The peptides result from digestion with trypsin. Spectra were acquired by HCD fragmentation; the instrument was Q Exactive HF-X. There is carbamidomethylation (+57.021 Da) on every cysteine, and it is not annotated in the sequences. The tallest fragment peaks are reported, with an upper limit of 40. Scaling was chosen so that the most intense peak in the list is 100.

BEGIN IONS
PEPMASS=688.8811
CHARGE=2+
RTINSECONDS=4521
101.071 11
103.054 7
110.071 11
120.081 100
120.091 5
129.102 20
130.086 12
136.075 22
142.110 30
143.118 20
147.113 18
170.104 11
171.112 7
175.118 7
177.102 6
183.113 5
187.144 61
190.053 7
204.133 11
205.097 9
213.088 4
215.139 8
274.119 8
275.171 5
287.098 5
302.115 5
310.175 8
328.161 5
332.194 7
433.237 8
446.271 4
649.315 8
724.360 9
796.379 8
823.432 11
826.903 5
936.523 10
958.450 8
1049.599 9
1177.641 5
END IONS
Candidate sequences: {"GAAGALLVYDIASR": 0.99}
Modified residues: none | Elemental formula: C61H101N17O19 | Monoisotopic mass: 1375.7460 Da | Mass error: +1.2 ppm | Intensity explained: 17% | Residues whose order the peaks leave open: G1-A5, Y9-D10, I11-S13
Annotation:
ion	m/z
a2+	101.071
Imm-Y	136.075
y1+	175.118
b5+	328.161
y4+	446.271
y6+	724.360
y7+	823.432
y8+	936.523
y9+	1049.599